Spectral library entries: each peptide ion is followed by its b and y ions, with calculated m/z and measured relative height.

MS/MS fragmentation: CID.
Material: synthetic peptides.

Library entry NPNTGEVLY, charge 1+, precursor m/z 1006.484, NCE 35
295.165 8 y2
326.146 14 b3
394.234 10 y3
427.194 50 b4
484.215 52 b5
523.276 8 y4
580.298 61 y5
613.258 231 b6
681.345 135 y6
712.326 717 b7
795.388 138 y7
825.410 999 b8
892.441 385 y8

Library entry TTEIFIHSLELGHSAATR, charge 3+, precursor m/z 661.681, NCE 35
203.103 33 b2
253.140 4 y5 2+
276.167 18 y2
321.670 70 y6 2+
332.145 82 b3
347.204 21 y3
350.180 37 y7 2+
406.722 131 y8 2+
418.241 90 y4
445.229 66 b4
465.240 4 b8 2+
471.244 25 y9 2+
505.273 201 y5
521.782 10 b9 2+
527.786 41 y10 2+
571.302 203 y11 2+
586.303 44 b10 2+
592.298 48 b5
639.831 557 y12 2+
642.332 334 y6
671.356 9 b12 2+
696.373 384 y13 2+
699.353 167 y7
705.382 38 b6
739.886 109 b13 2+
769.907 999 y14 2+
783.402 65 b14 2+
812.437 60 y8
818.920 43 b15 2+
826.449 504 y15 2+
842.441 55 b7
854.439 22 b16 2+
890.971 896 y16 2+
904.963 17 b17 2+
929.473 21 b8
941.480 73 y9
941.495 73 y17 2+
1042.557 16 b9
1054.564 16 y10
1141.596 46 y11
1171.599 80 b10
1278.655 7 y12
1284.683 19 b11
1341.705 34 b12
1538.807 1 y14
1707.870 1 b16

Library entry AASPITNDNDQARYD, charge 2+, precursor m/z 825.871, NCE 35
297.108 18 y2
327.166 3 b4
440.250 36 b5
441.191 8 y7 2+
453.209 72 y3
524.246 64 y4
541.298 31 b6
555.726 1 y9 2+
652.305 68 y5
655.341 27 b7
662.792 6 y11 2+
677.821 168 b13 2+
711.318 999 y12 2+
754.834 569 y13 2+
759.353 176 b14 2+
767.332 36 y6
770.368 38 b8
790.353 17 y14 2+
881.375 58 y7
884.411 12 b9
996.402 70 y8
999.438 30 b10
1110.445 107 y9
1127.496 24 b11
1198.533 37 b12
1211.492 178 y10
1324.576 11 y11
1354.635 23 b13
1421.629 18 y12
1508.661 3 y13

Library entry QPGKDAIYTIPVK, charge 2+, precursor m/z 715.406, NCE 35
226.119 98 b2
246.181 43 y2
283.140 35 b3
299.153 91 b6 2+
343.234 999 y3
411.235 71 b4
417.260 93 y7 2+
456.318 332 y4
510.292 75 y9 2+
526.262 354 b5
544.293 166 b10 2+
557.366 417 y5
574.340 179 y10 2+
642.353 323 b12 2+
651.377 528 y12 2+
710.383 27 b7
720.429 392 y6
833.513 155 y7
873.446 116 b8
904.550 443 y8
974.494 62 b9
1019.577 510 y9
1087.578 257 b10
1184.631 42 b11
1204.694 201 y11
1283.699 163 b12
1301.746 143 y12

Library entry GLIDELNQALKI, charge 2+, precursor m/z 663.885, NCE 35
260.197 239 y2
284.197 44 b3
373.281 64 y3
399.224 23 b4
400.255 12 y7 2+
444.318 113 y4
522.290 41 y9 2+
528.266 308 b5
572.377 120 y5
578.832 54 y10 2+
598.338 949 b11 2+
641.350 667 b6
686.420 122 y6
755.393 58 b7
799.504 83 y7
883.452 72 b8
928.546 79 y8
954.489 98 b9
1043.573 120 y9
1067.573 999 b10
1156.657 9 y10
1195.668 86 b11

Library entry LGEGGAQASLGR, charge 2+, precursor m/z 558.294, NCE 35
171.113 85 b2
175.119 33 y1
232.140 264 y2
300.155 142 b3
316.180 15 y6 2+
345.224 278 y3
351.698 10 y7 2+
357.177 88 b4
380.209 8 y8 2+
408.720 32 y9 2+
414.198 54 b5
432.257 778 y4
473.241 296 y10 2+
485.235 162 b6
501.752 449 y11 2+
503.294 999 y5
613.294 204 b7
631.352 841 y6
684.331 201 b8
702.389 354 y7
759.411 517 y8
771.363 85 b9
816.432 969 y9
884.447 109 b10
941.469 35 b11
945.475 109 y10
1002.496 155 y11

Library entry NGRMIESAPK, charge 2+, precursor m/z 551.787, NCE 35
172.072 4 b2
244.166 537 y2
266.142 30 y5 2+
315.203 265 y3
328.173 90 b3
351.174 35 b6 2+
388.205 46 y7 2+
394.690 162 b7 2+
402.235 391 y4
430.208 79 b8 2+
459.213 149 b4
466.255 224 y8 2+
478.735 114 b9 2+
494.766 507 y9 2+
531.277 205 y5
572.297 88 b5
644.361 118 y6
701.340 484 b6
775.402 113 y7
788.372 227 b7
859.409 999 b8
931.503 35 y8
956.462 154 b9
988.524 52 y9

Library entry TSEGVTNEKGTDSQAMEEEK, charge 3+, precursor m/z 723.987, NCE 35
276.155 18 y2
318.130 19 b3
333.144 3 y5 2+
375.151 30 b4
405.198 19 y3
474.219 116 b5
476.208 15 y8 2+
502.238 5 b10 2+
533.721 7 y9 2+
534.241 73 y4
552.762 11 b11 2+
575.267 30 b6
610.276 63 b12 2+
653.792 22 b13 2+
665.281 141 y5
676.804 17 y12 2+
689.310 36 b7
717.821 3 b14 2+
736.318 237 y6
741.325 48 y13 2+
753.339 57 b15 2+
798.346 149 y14 2+
818.353 39 b8
818.860 39 b16 2+
848.870 999 y15 2+
864.377 41 y7
883.381 18 b17 2+
898.404 150 y16 2+
926.915 580 y17 2+
946.448 17 b9
951.409 97 y8
991.436 643 y18 2+
1003.469 18 b10
1012.423 23 b19 2+
1034.952 30 y19 2+
1066.436 25 y9
1104.517 9 b11
1167.483 3 y10
1219.544 17 b12
1224.505 12 y11
1306.576 8 b13

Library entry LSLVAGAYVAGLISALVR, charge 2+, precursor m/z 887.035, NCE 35
274.187 42 y2
314.207 13 b3
387.271 97 y3
413.276 36 b4
450.287 5 y9 2+
458.309 255 y4
484.313 34 b5
541.334 35 b6
545.341 423 y5
581.353 15 y11 2+
612.372 66 b7
645.382 18 y13 2+
658.425 336 y6
730.435 67 y15 2+
771.509 177 y7
775.435 144 b8
786.977 81 y16 2+
828.530 999 y8
830.493 186 y17 2+
874.503 226 b9
899.567 525 y9
945.540 350 b10
998.636 345 y10
1002.562 135 b11
1115.646 197 b12
1161.699 351 y11
1228.730 296 b13
1232.736 86 y12
1289.758 285 y13
1315.762 227 b14
1360.795 193 y14
1386.799 38 b15
1459.863 10 y15
1499.883 70 b16
1598.952 65 b17
1659.979 2 y17

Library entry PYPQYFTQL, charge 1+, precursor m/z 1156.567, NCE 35
358.176 1 b3
361.208 10 y3
486.235 49 b4
508.277 54 y4
649.298 117 b5
671.340 55 y5
796.366 215 b6
799.398 7 y6
896.451 999 y7
897.414 124 b7
1025.473 232 b8
1059.515 49 y8

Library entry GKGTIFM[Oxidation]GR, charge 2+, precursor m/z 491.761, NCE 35
175.119 11 y1
186.124 227 b2
229.142 2 b5 2+
232.140 18 y2
243.145 32 b3
320.168 4 y5 2+
344.193 51 b4
370.692 6 y6 2+
376.194 4 b7 2+
379.176 56 y3
399.202 11 y7 2+
457.277 265 b5
463.250 73 y8 2+
526.244 401 y4
604.345 30 b6
639.328 232 y5
740.376 175 y6
751.381 15 b7
797.397 999 y7
808.402 11 b8

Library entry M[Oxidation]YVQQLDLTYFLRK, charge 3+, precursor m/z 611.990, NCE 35
208.653 2 y3 2+
282.187 1 y4 2+
303.214 8 y2
311.106 101 b2
363.719 20 y5 2+
410.174 152 b3
414.242 21 y6 2+
416.298 13 y3
470.784 77 y7 2+
528.298 63 y8 2+
538.233 35 b4
563.366 52 y4
584.840 268 y9 2+
648.869 150 y10 2+
666.292 20 b5
712.898 632 y11 2+
726.430 38 y5
762.433 999 y12 2+
779.376 11 b6
827.477 30 y6
843.964 204 y13 2+
844.429 204 b13 2+
894.403 20 b7
940.561 14 y7
1007.487 10 b8
1055.588 7 y8
1108.534 5 b9
1168.672 3 y9
1271.598 1 b10
1296.731 3 y10
1418.666 1 b11

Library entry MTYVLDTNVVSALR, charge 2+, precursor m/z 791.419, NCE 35
233.095 9 b2
288.203 65 y2
359.240 118 y3
396.159 136 b3
430.253 9 y8 2+
446.272 547 y4
495.227 240 b4
544.309 25 y10 2+
545.341 400 y5
608.311 213 b5
644.409 156 y6
675.375 254 y12 2+
723.338 143 b6
725.899 90 y13 2+
758.452 278 y7
824.386 104 b7
859.500 332 y8
938.429 47 b8
974.527 999 y9
1037.497 212 b9
1087.611 970 y10
1136.566 307 b10
1186.679 202 y11
1223.598 86 b11
1294.635 43 b12
1349.742 62 y12
1407.719 145 b13
1450.790 3 y13